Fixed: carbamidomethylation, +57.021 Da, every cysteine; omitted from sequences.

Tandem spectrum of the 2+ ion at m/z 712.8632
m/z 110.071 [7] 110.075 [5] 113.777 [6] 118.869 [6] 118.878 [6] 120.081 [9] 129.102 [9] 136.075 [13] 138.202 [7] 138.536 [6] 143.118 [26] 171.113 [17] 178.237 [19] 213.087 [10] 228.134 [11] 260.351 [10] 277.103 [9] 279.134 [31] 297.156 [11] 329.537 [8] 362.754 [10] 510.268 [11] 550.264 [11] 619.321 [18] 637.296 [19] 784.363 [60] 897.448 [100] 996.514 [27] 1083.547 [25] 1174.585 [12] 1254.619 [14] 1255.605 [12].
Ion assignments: 279.134 y2 +PY | 550.264 y4 +RD | 637.296 y5 +S | 784.363 y6 +F | 897.448 y7 +I | 996.514 y8 +V | 1083.547 y9 +S | 1254.619 y11 +GN | 171.113 b2 +GL | 228.134 b3 +G | 510.268 b6-H2O | 143.118 a2 | 213.087 int(DP) | 120.081 imm F | 136.075 imm Y
What it could be:
  GLGNSVIFSRDPY (almost certain, 99%)
Modified residues: none; Chemical formula: C64H97N17O20; Cleavages seen: 9 of 12; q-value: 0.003; Precursor neutral mass: 1423.712 Da; Residues whose order the peaks leave open: G1-L2, R10-D11, P12-Y13

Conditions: Origin (species): Verticillium dahliae. The sample: strain: Vd592; material: mycelium. Protein cleavage by trypsin. Setup: Q Exactive, HCD.